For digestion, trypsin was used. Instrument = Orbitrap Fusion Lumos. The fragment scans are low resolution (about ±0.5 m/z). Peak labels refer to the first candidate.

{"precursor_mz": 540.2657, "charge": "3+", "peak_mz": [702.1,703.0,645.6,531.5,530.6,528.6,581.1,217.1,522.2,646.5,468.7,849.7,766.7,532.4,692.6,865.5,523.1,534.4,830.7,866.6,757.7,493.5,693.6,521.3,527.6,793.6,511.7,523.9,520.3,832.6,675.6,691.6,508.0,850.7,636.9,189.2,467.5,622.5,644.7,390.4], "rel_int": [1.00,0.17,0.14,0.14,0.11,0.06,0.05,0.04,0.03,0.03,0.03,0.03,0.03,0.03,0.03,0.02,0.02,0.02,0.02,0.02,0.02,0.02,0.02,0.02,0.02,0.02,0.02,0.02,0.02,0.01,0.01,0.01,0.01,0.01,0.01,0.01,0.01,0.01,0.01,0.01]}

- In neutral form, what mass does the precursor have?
  By the relation M = (m/z − 1.00728) × 3, M is 1617.775 Da.

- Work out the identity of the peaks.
  217.1 b2
534.4 prec-H2O^3+
581.1 y10^2+
645.6 y11^2+
702.1 y12^2+
766.7 y13^2+

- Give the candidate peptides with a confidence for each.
  #1 SELENLTDKPSEEK (confidence 99%)

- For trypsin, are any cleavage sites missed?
  Missed sites: 0.

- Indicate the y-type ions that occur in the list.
  y10, y11, y12 and y13.

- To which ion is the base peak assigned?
  You are looking at y12^2+ at m/z 702.1, which corresponds to the last 12 residues (LENLTDKPSEEK), charge 2+.

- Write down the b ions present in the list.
  b2.